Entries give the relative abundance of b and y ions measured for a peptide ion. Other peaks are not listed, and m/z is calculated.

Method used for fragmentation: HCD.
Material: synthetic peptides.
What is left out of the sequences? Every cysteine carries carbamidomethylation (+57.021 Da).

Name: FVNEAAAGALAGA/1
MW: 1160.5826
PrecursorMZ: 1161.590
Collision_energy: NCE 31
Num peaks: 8
361.19 44 b3
490.23 39 b4
561.27 78 b5
632.30 71 b6
703.34 56 b7
760.36 79 b8
831.40 100 b9
944.48 32 b10

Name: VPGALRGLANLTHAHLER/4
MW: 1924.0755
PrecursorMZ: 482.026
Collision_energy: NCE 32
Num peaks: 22
175.12 9 y1
197.13 5 b2
277.66 5 y4++
304.16 2 y2
313.17 4 y5++
381.70 16 y6++
417.25 9 y3
432.23 5 y7++
488.77 2 y8++
534.31 3 y14+++
545.79 2 y9++
554.30 18 y4
557.98 10 y15+++
576.99 90 y16+++
581.31 3 y10++
609.34 100 y17+++
625.34 20 y5
666.36 2 y12++
762.40 13 y6
863.45 5 y7
864.98 2 y16++
949.56 1 b10

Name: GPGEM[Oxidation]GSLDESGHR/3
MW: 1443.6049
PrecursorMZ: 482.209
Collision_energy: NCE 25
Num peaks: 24
155.08 17 b2
175.12 8 y1
212.10 8 b3
228.62 17 y4++
293.14 17 y5++
312.18 8 y2
341.15 12 b4
350.65 21 y6++
369.20 29 y3
407.20 8 y7++
456.23 58 y4
479.22 25 y9++
488.18 8 b5
552.74 46 y10++
585.27 33 y5
617.26 8 y11++
632.23 17 b7
645.77 100 y12++
700.30 42 y6
745.32 8 b8
813.38 8 y7
860.35 25 b9
957.44 4 y9
989.39 4 b10

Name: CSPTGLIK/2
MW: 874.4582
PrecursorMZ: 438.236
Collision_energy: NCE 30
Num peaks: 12
147.11 13 y1
248.07 22 b2
260.20 10 y2
314.71 23 y6++
358.22 1 y7++
373.28 2 y3
430.30 11 y4
503.19 1 b5
531.35 14 y5
616.28 2 b6
628.40 100 y6
715.43 13 y7

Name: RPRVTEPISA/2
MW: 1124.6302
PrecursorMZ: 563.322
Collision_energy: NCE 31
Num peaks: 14
177.09 52 y2
254.16 11 b2
305.69 4 b5++
370.21 100 b6++
387.22 30 y4
418.74 50 b7++
475.28 92 b8++
516.27 2 y5
518.80 70 b9++
610.38 2 b5
739.42 18 b6
872.48 11 y8
949.56 14 b8
969.54 36 y9

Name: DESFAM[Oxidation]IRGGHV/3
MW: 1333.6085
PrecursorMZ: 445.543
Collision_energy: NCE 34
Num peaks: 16
118.09 52 y1
245.08 100 b2
255.15 26 y2
263.15 2 y5++
312.17 4 y3
319.69 8 y6++
332.11 9 b3
369.19 11 y4
393.21 30 y7++
428.73 100 y8++
502.26 38 y9++
525.29 16 y5
545.78 38 y10++
638.37 17 y6
785.41 11 y7
856.45 19 y8

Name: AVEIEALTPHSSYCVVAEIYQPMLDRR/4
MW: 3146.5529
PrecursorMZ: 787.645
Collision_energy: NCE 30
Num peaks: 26
166.11 26 y2++
171.11 95 b2
175.12 29 y1
300.16 71 b3
331.22 34 y2
413.24 17 b4
596.32 9 y9++
613.32 9 b6
696.36 22 y11++
742.03 40 y18+++
745.89 26 y12++
774.38 72 y19+++
787.42 57 y6
795.43 7 y13++
808.06 16 y20+++
869.43 19 y22+++
875.44 10 y14++
912.45 34 y23+++
915.48 7 y7
950.14 10 y24+++
993.16 21 y25+++
1000.49 36 y16++
1044.01 45 y17++
1112.54 22 y18++
1161.06 100 y19++
1211.59 21 y20++

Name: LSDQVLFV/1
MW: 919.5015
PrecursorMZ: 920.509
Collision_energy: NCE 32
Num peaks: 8
201.12 22 b2
265.15 14 y2
316.15 22 b3
378.24 2 y3
444.21 92 b4
543.28 100 b5
656.36 19 b6
803.43 6 b7